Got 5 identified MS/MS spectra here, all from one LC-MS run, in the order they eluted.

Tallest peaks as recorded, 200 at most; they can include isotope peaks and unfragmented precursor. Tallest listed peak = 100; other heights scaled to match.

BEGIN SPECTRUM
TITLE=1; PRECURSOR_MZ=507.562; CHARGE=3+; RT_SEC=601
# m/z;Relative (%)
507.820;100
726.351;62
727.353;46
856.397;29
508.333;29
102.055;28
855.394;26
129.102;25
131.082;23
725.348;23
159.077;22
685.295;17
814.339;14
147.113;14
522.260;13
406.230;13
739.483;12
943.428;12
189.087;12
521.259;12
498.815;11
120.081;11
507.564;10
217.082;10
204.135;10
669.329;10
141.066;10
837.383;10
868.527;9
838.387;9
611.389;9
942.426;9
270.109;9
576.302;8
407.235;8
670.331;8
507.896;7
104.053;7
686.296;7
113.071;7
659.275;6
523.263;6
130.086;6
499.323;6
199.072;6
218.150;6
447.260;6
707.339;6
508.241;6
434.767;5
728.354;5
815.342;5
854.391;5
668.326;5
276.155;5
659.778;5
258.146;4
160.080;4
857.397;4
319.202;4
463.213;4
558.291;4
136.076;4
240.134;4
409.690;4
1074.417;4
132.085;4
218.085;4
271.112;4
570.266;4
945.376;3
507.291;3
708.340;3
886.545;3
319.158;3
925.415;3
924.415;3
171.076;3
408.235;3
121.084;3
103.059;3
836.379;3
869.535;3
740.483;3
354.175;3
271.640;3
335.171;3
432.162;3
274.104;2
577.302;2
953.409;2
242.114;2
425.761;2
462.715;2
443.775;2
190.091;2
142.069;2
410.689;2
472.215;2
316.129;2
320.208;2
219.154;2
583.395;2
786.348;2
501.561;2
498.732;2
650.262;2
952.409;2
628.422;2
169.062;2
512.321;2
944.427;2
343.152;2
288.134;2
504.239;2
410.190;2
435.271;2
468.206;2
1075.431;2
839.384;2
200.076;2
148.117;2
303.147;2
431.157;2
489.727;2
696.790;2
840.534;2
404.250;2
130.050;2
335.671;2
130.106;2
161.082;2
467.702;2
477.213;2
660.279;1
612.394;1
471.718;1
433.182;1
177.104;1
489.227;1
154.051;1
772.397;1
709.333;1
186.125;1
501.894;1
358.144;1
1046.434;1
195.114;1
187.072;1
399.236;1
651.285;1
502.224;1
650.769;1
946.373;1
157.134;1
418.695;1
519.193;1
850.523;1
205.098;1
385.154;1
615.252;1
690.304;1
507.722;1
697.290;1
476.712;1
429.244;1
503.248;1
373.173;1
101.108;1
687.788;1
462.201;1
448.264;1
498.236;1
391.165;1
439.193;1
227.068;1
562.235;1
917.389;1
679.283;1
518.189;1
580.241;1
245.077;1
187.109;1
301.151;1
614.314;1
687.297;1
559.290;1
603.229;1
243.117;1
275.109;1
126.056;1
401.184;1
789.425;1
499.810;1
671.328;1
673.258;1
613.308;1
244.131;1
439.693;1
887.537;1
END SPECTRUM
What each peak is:
- y1 +K, 147.113
- y2 +G, 204.135
- y3 +D, 319.158
- y4 +K, 447.260
- y5 +E, 576.302
- y6 +M, 707.339
- y6 2+, 354.175
- y7 +E, 836.379
- y7 2+, 418.695
- b4, 570.266
- b5 +D, 685.295
- b5 2+, 343.152
- b6 +E, 814.339
- b7 +M, 945.376
- b8 +E, 1074.417
- b10 2+ +KD, 659.275
- b11 2+ +G, 687.788
- y1-H2O, 129.102
- y1-NH3, 130.086
- y2-H2O, 186.125
- y2-NH3, 187.109
- y3-H2O, 301.151
- y4-H2O, 429.244
- y5-H2O, 558.291
- y6-NH3, 690.304
- y7-H2O 2+, 409.690
- y8-NH3 2+, 467.702
- b2-NH3, 303.147
- b10-H2O 2+, 650.262
- b11-NH3 2+, 679.283
- a6, 786.348
- a7, 917.389
- precursor-H2O 3+, 501.561
- precursor 3+, 507.564
- immonium K, 101.108
- immonium E, 102.055
- immonium M, 104.053
- immonium Y, 136.076
- immonium E 13C, 103.059
- y1-H2O 13C, 130.106
- y1 13C, 148.117
- y7-H2O 2+ 13C, 410.190
- y4 13C, 448.264
- y8-NH3 2+ 13C, 468.206
- precursor-H2O 3+ 13C, 501.894
- precursor-H2O 3+ 13C2, 502.224
- precursor 3+ 13C, 507.896
- y5-H2O 13C, 559.290
- y5 13C, 577.302
- b10-H2O 2+ 13C, 650.769
- b10 2+ 13C, 659.778
- b10 2+ 13C2, 660.279
- b5 13C, 686.296
- b5 13C2, 687.297
- y6 13C, 708.340
- b6 13C, 815.342
- b7 13C, 946.373
Ranking:
  YRSYDEMEKDGK [0.99]
Likely interfering peptide: ASEGFDSTAK (2+), giving b2 159.077, y2 218.150, y4 406.230, y5 521.259, y6 668.326, y7 725.348, y8 854.391

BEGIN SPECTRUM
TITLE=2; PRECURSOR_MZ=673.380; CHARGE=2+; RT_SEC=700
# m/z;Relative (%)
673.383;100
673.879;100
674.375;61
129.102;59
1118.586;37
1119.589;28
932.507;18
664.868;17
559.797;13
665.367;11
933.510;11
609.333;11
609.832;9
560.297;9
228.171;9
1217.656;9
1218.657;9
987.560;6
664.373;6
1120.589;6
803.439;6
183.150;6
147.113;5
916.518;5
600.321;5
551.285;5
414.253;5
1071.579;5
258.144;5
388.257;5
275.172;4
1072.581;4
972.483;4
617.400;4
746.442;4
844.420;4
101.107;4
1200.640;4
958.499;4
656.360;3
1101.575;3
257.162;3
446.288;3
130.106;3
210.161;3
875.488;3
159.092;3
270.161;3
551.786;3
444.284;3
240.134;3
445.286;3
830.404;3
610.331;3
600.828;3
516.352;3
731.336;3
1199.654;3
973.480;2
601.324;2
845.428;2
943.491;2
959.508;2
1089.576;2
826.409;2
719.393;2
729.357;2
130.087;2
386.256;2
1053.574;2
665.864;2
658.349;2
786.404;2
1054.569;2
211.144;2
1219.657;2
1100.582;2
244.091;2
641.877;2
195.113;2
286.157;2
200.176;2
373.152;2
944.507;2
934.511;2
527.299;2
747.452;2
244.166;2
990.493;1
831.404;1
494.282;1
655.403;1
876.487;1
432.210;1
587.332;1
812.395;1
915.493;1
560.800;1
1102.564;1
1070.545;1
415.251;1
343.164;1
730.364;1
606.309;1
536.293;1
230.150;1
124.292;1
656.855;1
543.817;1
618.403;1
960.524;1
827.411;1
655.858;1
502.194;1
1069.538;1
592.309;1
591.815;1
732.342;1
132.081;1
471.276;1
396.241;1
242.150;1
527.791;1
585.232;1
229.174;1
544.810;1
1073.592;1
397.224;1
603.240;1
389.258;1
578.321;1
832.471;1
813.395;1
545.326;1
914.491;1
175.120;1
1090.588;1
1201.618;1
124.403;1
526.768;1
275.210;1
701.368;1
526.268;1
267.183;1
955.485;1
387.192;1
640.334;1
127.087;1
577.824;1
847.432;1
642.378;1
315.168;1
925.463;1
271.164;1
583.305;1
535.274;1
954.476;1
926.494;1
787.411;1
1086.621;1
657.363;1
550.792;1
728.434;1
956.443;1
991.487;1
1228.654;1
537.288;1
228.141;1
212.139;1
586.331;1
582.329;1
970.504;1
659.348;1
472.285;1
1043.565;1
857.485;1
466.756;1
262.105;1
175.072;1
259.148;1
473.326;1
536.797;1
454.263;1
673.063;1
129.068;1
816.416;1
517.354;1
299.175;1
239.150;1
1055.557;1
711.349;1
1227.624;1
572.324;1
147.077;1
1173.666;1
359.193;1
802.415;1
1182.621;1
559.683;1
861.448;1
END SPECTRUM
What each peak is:
- y1 +K, 147.113
- y2 +Q, 275.172
- y3 +L, 388.257
- y4 +K, 516.352
- y5 +T, 617.400
- y6 +E, 746.442
- y7 +E, 875.488
- y8 +G, 932.507
- y8 2+, 466.756
- y9 +W, 1118.586
- y9 2+, 559.797
- y10 +V, 1217.656
- y10 2+, 609.333
- b2 +KV, 228.171
- b3 +W, 414.253
- b4 +G, 471.276
- b5 +E, 600.321
- b6 +E, 729.357
- b7 +T, 830.404
- b8 +K, 958.499
- b9 +L, 1071.579
- b9 2+, 536.293
- b10 +Q, 1199.654
- y1-H2O, 129.102
- y1-NH3, 130.087
- y2-H2O, 257.162
- y2-NH3, 258.144
- y6-H2O, 728.434
- y7-H2O, 857.485
- y8-H2O, 914.491
- y8-NH3, 915.493
- y9-H2O, 1100.582
- y9-NH3, 1101.575
- y9-H2O 2+, 550.792
- y9-NH3 2+, 551.285
- y10-NH3, 1200.640
- b2-H2O, 210.161
- b2-NH3, 211.144
- b3-H2O, 396.241
- b3-NH3, 397.224
- b6-H2O, 711.349
- b7-H2O, 812.395
- b9-H2O, 1053.574
- b9-H2O 2+, 527.299
- b9-NH3 2+, 527.791
- b10-NH3, 1182.621
- b10-NH3 2+, 591.815
- a1, 101.107
- a2, 200.176
- a3, 386.256
- a5, 572.324
- a6, 701.368
- a7, 802.415
- precursor-H2O 2+, 664.373
- precursor-NH3 2+, 664.868
- precursor 2+, 673.383
- internal-TK-H2O, 212.139
- internal-TK, 230.150
- internal-LQ, 242.150
- internal-VW, 286.157
- internal-ETK, 359.193
- internal-WGE, 373.152
- internal-WGEE, 502.194
- immonium W, 159.092
- y1-H2O 13C, 130.106
- b2 13C, 229.174
- y2-NH3 13C, 259.148
- y3 13C, 389.258
- y4 13C, 517.354
- b9 2+ 13C, 536.797
- y9-NH3 2+ 13C, 551.786
- y9 2+ 13C, 560.297
- y9 2+ 13C2, 560.800
- b5 13C, 601.324
- y10 2+ 13C, 609.832
- y10 2+ 13C2, 610.331
- y5 13C, 618.403
- precursor-NH3 2+ 13C, 665.367
- precursor-NH3 2+ 13C2, 665.864
- precursor 2+ 13C, 673.879
- precursor 2+ 13C2, 674.375
- b6 13C, 730.364
- y6 13C, 747.452
- b7-H2O 13C, 813.395
- b7 13C, 831.404
- y7 13C, 876.487
- y8 13C, 933.510
- y8 13C2, 934.511
- b8 13C, 959.508
- b9-H2O 13C, 1054.569
- b9 13C, 1072.581
- b9 13C2, 1073.592
- y9 13C, 1119.589
- y9 13C2, 1120.589
- y10 13C, 1218.657
- y10 13C2, 1219.657
Ranking:
  KVWGEETKLQK [0.99]

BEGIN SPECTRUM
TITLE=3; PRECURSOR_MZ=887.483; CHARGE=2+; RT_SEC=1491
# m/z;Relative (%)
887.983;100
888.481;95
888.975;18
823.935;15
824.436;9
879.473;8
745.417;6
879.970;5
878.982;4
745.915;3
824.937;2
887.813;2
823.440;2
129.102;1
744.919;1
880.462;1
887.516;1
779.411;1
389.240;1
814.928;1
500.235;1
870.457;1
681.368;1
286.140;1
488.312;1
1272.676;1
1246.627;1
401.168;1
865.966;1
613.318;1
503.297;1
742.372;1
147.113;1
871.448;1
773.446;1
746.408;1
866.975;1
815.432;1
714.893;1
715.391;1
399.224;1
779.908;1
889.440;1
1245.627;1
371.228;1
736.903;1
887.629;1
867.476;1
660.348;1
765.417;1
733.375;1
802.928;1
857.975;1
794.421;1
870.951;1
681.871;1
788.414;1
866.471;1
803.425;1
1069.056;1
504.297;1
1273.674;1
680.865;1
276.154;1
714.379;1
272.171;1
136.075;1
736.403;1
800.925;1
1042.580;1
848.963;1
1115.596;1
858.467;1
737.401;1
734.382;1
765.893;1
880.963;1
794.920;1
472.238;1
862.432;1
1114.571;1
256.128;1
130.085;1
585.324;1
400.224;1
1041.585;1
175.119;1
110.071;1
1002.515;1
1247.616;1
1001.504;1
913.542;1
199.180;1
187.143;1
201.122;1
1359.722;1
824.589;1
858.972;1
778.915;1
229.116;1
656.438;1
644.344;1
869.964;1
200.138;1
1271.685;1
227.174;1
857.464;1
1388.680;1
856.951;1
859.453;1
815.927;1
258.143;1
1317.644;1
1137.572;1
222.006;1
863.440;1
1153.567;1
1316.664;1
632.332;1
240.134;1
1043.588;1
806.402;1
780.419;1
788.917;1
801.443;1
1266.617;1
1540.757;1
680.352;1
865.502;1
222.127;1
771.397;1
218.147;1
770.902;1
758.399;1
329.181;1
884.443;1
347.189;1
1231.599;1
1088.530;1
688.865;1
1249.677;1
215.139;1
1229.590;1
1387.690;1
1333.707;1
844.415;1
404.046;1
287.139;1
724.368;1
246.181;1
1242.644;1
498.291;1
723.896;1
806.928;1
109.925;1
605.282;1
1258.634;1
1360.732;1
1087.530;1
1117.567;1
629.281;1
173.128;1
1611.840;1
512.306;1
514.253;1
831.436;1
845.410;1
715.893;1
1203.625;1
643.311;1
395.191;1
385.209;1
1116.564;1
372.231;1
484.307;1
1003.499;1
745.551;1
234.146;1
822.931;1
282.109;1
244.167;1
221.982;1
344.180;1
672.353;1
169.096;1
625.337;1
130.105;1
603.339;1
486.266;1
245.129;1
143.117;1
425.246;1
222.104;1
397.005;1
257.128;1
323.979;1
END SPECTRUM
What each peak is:
- y1 +K, 147.113
- y2 +A, 218.147
- y3 +E, 347.189
- y4 +R, 503.297
- y5 +E, 632.332
- y6 +T, 733.375
- y7 +E, 862.432
- y12 2+, 744.919
- b3 +LGD, 286.140
- b4 +L, 399.224
- b5 +I, 512.306
- b9, 1041.585
- b11 +TE, 1271.685
- b12 2+ +R, 714.379
- b13 2+ +E, 778.915
- y1-H2O, 129.102
- y1-NH3, 130.085
- y2-H2O, 200.138
- y2-NH3, 201.122
- y3-H2O, 329.181
- y4-NH3, 486.266
- y7-H2O, 844.415
- y8-NH3, 1001.504
- y9-NH3, 1114.571
- y10-NH3, 1245.627
- y12-NH3 2+, 736.403
- b6-H2O, 625.337
- a2, 143.117
- a3, 258.143
- a4, 371.228
- precursor-NH3 2+, 878.982
- y1-H2O 13C, 130.105
- a4 13C, 372.231
- b4 13C, 400.224
- y4 13C, 504.297
- y6 13C, 734.382
- y12-NH3 2+ 13C, 736.903
- y12-NH3 2+ 13C2, 737.401
- y7 13C, 863.440
- y8-NH3 13C, 1002.515
- b9 13C, 1042.580
- b9 13C2, 1043.588
- y10-NH3 13C, 1246.627
Ranking:
  LGDLIMLRETEREAK [0.99]

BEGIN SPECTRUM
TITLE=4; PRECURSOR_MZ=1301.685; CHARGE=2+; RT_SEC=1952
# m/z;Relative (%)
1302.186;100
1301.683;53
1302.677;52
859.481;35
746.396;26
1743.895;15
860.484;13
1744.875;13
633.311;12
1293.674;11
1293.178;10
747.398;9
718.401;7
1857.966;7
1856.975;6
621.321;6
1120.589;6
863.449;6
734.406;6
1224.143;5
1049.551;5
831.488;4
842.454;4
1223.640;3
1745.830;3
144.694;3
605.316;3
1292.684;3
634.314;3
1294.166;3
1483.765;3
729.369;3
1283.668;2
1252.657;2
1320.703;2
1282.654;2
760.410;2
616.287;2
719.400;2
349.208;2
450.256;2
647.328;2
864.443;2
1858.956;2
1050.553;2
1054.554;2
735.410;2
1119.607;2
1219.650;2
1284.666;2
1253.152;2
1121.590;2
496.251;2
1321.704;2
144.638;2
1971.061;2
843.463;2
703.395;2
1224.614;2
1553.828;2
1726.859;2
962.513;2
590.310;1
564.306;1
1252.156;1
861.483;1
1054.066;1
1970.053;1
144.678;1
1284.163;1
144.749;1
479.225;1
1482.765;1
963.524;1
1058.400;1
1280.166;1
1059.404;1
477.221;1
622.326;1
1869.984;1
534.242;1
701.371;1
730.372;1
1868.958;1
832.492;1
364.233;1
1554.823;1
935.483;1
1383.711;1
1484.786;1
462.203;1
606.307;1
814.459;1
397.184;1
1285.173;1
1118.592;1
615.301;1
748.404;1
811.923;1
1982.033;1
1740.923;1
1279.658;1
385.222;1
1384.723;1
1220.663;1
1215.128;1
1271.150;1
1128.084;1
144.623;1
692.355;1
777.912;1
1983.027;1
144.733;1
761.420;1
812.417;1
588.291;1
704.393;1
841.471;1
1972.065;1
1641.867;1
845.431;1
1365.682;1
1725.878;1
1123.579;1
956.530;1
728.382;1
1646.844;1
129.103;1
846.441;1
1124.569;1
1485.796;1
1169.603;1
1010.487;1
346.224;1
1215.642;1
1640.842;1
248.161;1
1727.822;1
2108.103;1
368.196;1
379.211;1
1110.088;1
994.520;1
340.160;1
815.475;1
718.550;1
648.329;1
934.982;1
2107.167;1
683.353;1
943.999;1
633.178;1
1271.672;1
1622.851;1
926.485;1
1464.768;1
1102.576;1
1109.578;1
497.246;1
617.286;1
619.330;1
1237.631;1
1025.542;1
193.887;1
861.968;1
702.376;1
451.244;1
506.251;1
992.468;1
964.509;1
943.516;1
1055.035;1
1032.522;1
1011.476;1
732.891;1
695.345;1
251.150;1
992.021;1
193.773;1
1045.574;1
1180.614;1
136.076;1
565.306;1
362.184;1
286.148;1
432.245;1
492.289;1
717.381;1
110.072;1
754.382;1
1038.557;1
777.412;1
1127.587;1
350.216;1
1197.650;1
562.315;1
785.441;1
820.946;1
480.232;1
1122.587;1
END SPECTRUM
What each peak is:
- y2 +TK, 248.161
- y3 +T, 349.208
- y4 +T, 450.256
- y5 +N, 564.306
- y6 +G, 621.321
- y7 +L, 734.406
- y8 +E, 863.449
- y9 +V, 962.513
- y10 +S, 1049.551
- y11 +A, 1120.589
- y12 +V, 1219.650
- y13 +T, 1320.703
- y14 +Y, 1483.765
- y15 +Y, 1646.844
- y16 +P, 1743.895
- y17 +L, 1856.975
- y18 +I, 1970.053
- y19 2+ +H, 1054.066
- y22 2+ +PNQ, 1223.640
- y23 2+ +G, 1252.156
- b4, 368.196
- b5 +Q, 496.251
- b6 +H, 633.311
- b7 +I, 746.396
- b8 +L, 859.481
- b9 +P, 956.530
- b10 +Y, 1119.607
- b11 +Y, 1282.654
- b12 +T, 1383.711
- b12 2+, 692.355
- b13 +V, 1482.765
- b14 +A, 1553.828
- b14 2+, 777.412
- b15 +S, 1640.842
- b17 +VE, 1868.958
- b17 2+, 934.982
- b18 +L, 1982.033
- b21 2+ +GNT, 1127.587
- y4-H2O, 432.245
- y7-NH3, 717.381
- y8-H2O, 845.431
- y10-NH3, 1032.522
- y16-H2O, 1725.878
- y16-NH3, 1726.859
- y20-NH3 2+, 1109.578
- y22-NH3 2+, 1215.128
- b5-NH3, 479.225
- b6-H2O, 615.301
- b6-NH3, 616.287
- b7-H2O, 728.382
- b7-NH3, 729.369
- b8-H2O, 841.471
- b8-NH3, 842.454
- b10-NH3, 1102.576
- b12-H2O, 1365.682
- b12-H2O 2+, 683.353
- b13-H2O, 1464.768
- b13-H2O 2+, 732.891
- b15-H2O, 1622.851
- b15-H2O 2+, 811.923
- b17-NH3 2+, 926.485
- b21-H2O 2+, 1118.592
- b22-NH3 2+, 1169.603
- a2, 129.103
- a6, 605.316
- a7, 718.401
- a8, 831.488
- precursor-H2O 2+, 1292.684
- precursor-NH3 2+, 1293.178
- precursor 2+, 1301.683
- internal-HI, 251.150
- internal-PNQ, 340.160
- internal-HIL, 364.233
- internal-QHI, 379.211
- internal-GPNQ, 397.184
- internal-PNQH, 477.221
- internal-PNQHI, 590.310
- internal-PYYTVA, 695.345
- internal-PNQHIL, 703.395
- immonium H, 110.072
- immonium Y, 136.076
- b5-NH3 13C, 480.232
- y5 13C, 565.306
- b6-NH3 13C, 617.286
- y6 13C, 622.326
- b6 13C, 634.314
- internal-PNQHIL 13C, 704.393
- a7 13C, 719.400
- b7-NH3 13C, 730.372
- y7 13C, 735.410
- b7 13C, 747.398
- b7 13C2, 748.404
- a8 13C, 832.492
- b8-NH3 13C, 843.463
- y8-H2O 13C, 846.441
- b8 13C, 860.484
- b8 13C2, 861.483
- b17 2+ 13C, 935.483
- y9 13C, 963.524
- y10 13C, 1050.553
- y20-NH3 2+ 13C, 1110.088
- y11 13C, 1121.590
- y11 13C2, 1122.587
- b21 2+ 13C, 1128.084
- y12 13C, 1220.663
- y22 2+ 13C, 1224.143
- y23 2+ 13C, 1252.657
- y23 2+ 13C2, 1253.152
- b11 13C, 1283.668
- b11 13C2, 1284.666
- precursor-NH3 2+ 13C, 1293.674
- precursor-NH3 2+ 13C2, 1294.166
- precursor 2+ 13C, 1302.186
- precursor 2+ 13C2, 1302.677
- y13 13C, 1321.704
- b12 13C, 1384.723
- b14 13C, 1554.823
- y17 13C, 1857.966
- y17 13C2, 1858.956
- y18 13C, 1971.061
- y18 13C2, 1972.065
- b18 13C, 1983.027
Ranking:
  VGPNQHILPYYTVASVELGNTTTK [0.99]

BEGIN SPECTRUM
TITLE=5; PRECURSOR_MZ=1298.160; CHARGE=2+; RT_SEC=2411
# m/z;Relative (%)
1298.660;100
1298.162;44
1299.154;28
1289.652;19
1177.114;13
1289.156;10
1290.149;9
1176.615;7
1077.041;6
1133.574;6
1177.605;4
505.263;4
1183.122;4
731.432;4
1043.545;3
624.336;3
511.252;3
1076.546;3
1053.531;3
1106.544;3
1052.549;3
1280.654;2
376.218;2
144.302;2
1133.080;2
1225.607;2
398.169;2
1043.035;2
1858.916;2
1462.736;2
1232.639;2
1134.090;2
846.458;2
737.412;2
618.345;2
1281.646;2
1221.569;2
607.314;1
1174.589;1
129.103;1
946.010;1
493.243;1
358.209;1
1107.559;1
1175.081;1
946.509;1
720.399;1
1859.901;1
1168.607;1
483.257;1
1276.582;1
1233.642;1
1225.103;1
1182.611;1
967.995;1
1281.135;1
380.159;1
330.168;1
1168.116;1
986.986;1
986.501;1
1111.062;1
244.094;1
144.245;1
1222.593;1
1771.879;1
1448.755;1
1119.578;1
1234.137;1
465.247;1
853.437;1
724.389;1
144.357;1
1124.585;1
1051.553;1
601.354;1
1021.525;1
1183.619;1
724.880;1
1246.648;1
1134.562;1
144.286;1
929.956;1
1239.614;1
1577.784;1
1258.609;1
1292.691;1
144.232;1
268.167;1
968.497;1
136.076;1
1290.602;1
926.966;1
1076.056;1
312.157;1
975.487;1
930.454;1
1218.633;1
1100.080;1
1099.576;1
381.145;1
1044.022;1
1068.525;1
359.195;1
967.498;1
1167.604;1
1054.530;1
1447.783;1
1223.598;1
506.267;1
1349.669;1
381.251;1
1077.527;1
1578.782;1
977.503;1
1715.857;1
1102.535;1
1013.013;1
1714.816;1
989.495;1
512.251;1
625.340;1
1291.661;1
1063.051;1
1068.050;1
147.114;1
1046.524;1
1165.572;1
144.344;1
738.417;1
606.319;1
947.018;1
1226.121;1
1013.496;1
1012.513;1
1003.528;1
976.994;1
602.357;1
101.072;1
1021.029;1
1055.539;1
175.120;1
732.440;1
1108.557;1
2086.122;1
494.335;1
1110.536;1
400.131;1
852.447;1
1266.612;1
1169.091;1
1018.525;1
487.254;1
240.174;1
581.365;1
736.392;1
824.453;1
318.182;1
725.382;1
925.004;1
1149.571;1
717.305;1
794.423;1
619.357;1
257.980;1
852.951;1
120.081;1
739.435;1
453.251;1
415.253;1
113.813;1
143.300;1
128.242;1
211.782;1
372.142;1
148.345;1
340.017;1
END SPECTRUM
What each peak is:
- y1 +K, 147.114
- y3 +QT, 376.218
- y4 +E, 505.263
- y5 +L, 618.345
- y6 +L, 731.432
- y7 +D, 846.458
- y8 +E, 975.487
- y9 +M, 1106.544
- y10 +D, 1221.569
- y11 +K, 1349.669
- y12 +L, 1462.736
- y13 +D, 1577.784
- y14 +H, 1714.816
- y15 +G, 1771.879
- y16 +S, 1858.916
- y16 2+, 929.956
- y17 2+ +I, 986.501
- y18 2+ +L, 1043.035
- y19 2+ +I, 1099.576
- y21 2+ +PG, 1176.615
- b2 +EN, 244.094
- b4 +PG, 398.169
- b5 +I, 511.252
- b6 +L, 624.336
- b7 +I, 737.412
- b8 +S, 824.453
- b10 +GH, 1018.525
- b11 +D, 1133.574
- b12 +L, 1246.648
- b18 2+, 989.495
- b20 2+ +LE, 1110.536
- b21 2+ +Q, 1174.589
- b22 2+ +T, 1225.103
- y1-H2O, 129.103
- y3-H2O, 358.209
- y3-NH3, 359.195
- y4-H2O, 487.254
- y20-NH3 2+, 1119.578
- y21-H2O 2+, 1167.604
- b4-H2O, 380.159
- b4-NH3, 381.145
- b5-H2O, 493.243
- b6-H2O, 606.319
- b6-NH3, 607.314
- b7-NH3, 720.399
- b14-H2O 2+, 736.392
- b21-H2O 2+, 1165.572
- a5, 483.257
- precursor-H2O 2+, 1289.156
- precursor-NH3 2+, 1289.652
- precursor 2+, 1298.162
- internal-PGI, 268.167
- internal-PGIL, 381.251
- internal-PGILI, 494.335
- internal-PGILIS, 581.365
- immonium Q, 101.072
- y4 13C, 506.267
- b5 13C, 512.251
- b6 13C, 625.340
- y6 13C, 732.440
- b7 13C, 738.417
- y16 2+ 13C, 930.454
- y18 2+ 13C, 1043.545
- y19 2+ 13C, 1100.080
- y21-H2O 2+ 13C, 1168.116
- y21-H2O 2+ 13C2, 1168.607
- b21 2+ 13C, 1175.081
- y21 2+ 13C, 1177.114
- b22 2+ 13C, 1225.607
- precursor-NH3 2+ 13C, 1290.149
- precursor 2+ 13C, 1298.660
- precursor 2+ 13C2, 1299.154
- y13 13C, 1578.782
Ranking:
  ENPGILISGHDLKDMEDLLEQTK [0.99]

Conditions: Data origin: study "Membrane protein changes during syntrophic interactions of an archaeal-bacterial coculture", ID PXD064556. Species in the dataset: Nitratidesulfovibrio vulgaris str. Hildenborough and Methanococcus maripaludis S2. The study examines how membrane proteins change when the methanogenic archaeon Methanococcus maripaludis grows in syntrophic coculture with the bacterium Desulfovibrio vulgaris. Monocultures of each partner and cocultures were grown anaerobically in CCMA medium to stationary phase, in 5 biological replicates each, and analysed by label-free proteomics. Experimental condition: treatment: monoculture; material: whole cells; medium: CCMA medium, anaerobic, 37 °C; time: stationary phase. Peptides were generated by digestion with trypsin. Instrument: Orbitrap Exploris 480 (fragmentation by HCD).